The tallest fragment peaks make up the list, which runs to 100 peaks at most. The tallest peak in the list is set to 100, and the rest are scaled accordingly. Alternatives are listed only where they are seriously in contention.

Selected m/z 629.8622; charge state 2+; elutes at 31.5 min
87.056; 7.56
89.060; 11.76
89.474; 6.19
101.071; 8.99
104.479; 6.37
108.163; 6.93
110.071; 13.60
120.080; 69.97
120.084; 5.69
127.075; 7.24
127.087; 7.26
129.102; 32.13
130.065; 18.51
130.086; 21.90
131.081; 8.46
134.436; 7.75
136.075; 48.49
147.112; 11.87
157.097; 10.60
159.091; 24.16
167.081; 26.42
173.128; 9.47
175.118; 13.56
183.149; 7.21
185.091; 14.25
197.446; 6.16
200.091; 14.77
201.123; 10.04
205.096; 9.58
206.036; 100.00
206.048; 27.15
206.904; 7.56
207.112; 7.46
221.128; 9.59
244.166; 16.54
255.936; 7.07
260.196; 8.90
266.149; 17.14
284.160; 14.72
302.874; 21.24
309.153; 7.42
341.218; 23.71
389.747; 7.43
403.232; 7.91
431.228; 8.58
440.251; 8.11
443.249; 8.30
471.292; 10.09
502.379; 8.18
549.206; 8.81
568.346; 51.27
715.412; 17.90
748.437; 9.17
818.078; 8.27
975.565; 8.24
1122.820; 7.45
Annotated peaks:
m/z 147.112: y1
m/z 260.196: y2
m/z 471.292: y4
m/z 568.346: y5
m/z 715.412: y6
m/z 975.565: y8
m/z 185.091: b2
m/z 284.160: b3
m/z 431.228: b4
m/z 129.102: y1-H2O
m/z 130.086: y1-NH3
m/z 167.081: b2-H2O
m/z 266.149: b3-H2O
m/z 157.097: a2
m/z 403.232: a4
m/z 309.153: int PPN
m/z 87.056: imm. N
m/z 120.080: imm. F
Top hit: PSVFIFPPNIK
Estimated probability: 0.99
Mass error: -1.8 ppm
Share of listed intensity explained: 39%
Backbone bonds with an ion: 8 of 10
Specificity: one end was not made by the enzyme

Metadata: Taxonomy: Mus musculus. Heart lysates in RIPA buffer immunoprecipitated with anti-DBT, anti-MCCA or IgG on protein G beads; tryptic peptides analysed label-free by nanoLC C18 on Q Exactive HF, positive ESI, data-dependent acquisition. The sample: genotype: wild type; treatment: IgG control pull-down. Cleaved with trypsin. Fragmented by HCD.